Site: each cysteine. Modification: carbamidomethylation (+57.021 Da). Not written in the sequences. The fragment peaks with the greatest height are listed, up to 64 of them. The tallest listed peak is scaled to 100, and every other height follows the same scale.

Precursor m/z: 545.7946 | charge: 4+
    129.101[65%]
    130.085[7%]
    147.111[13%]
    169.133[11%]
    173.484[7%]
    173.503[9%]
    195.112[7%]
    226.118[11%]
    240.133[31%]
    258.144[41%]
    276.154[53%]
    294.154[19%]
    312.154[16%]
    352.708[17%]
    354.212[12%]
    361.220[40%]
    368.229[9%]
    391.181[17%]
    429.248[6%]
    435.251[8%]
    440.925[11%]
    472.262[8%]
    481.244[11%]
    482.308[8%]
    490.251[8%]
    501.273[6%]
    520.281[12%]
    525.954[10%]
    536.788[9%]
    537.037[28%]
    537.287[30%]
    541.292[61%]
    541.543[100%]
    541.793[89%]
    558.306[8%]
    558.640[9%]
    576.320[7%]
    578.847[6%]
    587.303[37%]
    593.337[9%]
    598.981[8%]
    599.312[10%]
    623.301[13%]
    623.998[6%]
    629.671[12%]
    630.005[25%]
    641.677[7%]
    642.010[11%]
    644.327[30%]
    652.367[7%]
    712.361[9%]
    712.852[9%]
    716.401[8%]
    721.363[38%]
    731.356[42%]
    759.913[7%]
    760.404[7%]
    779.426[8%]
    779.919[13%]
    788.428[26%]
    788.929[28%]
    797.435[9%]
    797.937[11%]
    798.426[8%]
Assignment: EKKPQKPVKEEQSGPVDEK 99%
PTMs: none | Elemental formula: C94H158N26O33 | Error: +0.4 ppm | Cleavages seen: 11 of 18 | From protein: Vacuolar protein sorting-associated protein 4B (Vps4b, P46467) | Species: Mus musculus
Annotation: 541.543 [prec-NH3(4+)], 541.793 [prec-NH3(4+) isotope], 129.101 [y1-H2O], 541.292 [prec-H2O(4+)], 276.154 [y2], 731.356 [y7], 258.144 [b2], 361.220 [b6-H2O(2+)], 721.363 [y13(2+)], 587.303 [y5], 240.133 [b2-H2O], 644.327 [y6], 788.929 [b14-NH3(2+)], 788.428 [b14-H2O(2+)], 294.154 [y5(2+)], 391.181 [y3], 312.154 [internal PVD], 623.301 [y11(2+)], 147.111 [y1], 354.212 [internal KPQ], 797.937 [b14(2+) isotope], 481.244 [y13(3+)], 642.010 [y17(3+) isotope], 226.118 [internal PQ], 599.312 [y16(3+) isotope], 368.229 [b3-H2O], 712.852 [y13-NH3(2+)], 593.337 [b5-H2O], 797.435 [b14(2+)], 712.361 [y13-H2O(2+)], 598.981 [y16(3+)], 482.308 [internal KKPQ], 490.251 [y4], 716.401 [b12-H2O(2+)], 641.677 [y17(3+)], 652.367 [b11-H2O(2+)], 759.913 [b13-H2O(2+)], 130.085 [y1-NH3], 760.404 [b13-NH3(2+)]

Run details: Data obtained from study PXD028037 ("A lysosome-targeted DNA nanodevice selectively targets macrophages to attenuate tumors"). Origin (species): Mus musculus. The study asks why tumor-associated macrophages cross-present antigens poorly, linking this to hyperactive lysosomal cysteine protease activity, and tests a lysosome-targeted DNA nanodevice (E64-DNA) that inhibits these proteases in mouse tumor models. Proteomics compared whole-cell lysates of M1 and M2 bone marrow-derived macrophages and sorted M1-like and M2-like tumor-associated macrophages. The digestion used trypsin. Peptides were fragmented with HCD and the spectra were recorded on Orbitrap Fusion Lumos.